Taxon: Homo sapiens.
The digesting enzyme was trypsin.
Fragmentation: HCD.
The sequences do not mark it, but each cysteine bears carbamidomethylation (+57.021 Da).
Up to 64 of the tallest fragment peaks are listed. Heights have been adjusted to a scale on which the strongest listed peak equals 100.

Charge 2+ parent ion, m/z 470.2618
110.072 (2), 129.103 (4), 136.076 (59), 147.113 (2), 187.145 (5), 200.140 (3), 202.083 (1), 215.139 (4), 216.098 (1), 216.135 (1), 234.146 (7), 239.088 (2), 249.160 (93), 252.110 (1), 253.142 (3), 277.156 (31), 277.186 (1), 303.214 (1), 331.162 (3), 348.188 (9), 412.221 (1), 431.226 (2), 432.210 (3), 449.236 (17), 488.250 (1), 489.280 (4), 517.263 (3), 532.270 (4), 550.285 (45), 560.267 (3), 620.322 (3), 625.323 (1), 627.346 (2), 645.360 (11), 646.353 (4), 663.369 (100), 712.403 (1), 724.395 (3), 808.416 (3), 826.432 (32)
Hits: {"LYLTTNSK": "near certain, 99%"}
Precursor error: +1.9 ppm; Protein: YEATS domain-containing protein 2 (YEATS2, Q9ULM3); Location: 759-766; Protein's organism: Homo sapiens; Measured neutral mass: 938.509 Da; Order taken from the database: none
Ion assignments:
y1-H2O	129.103
imm Y	136.076
y1	147.113
int. LT-CO	187.145
int. NS	202.083
int. LT	215.139
int. TN	216.098
y2-H2O	216.135
y2	234.146
a2	249.160
b2	277.156
y3-NH3	331.162
y3	348.188
y4-H2O	431.226
y4-NH3	432.210
y4	449.236
y5-H2O	532.270
y5	550.285
y6-H2O	645.360
y6	663.369
y7-H2O	808.416
y7	826.432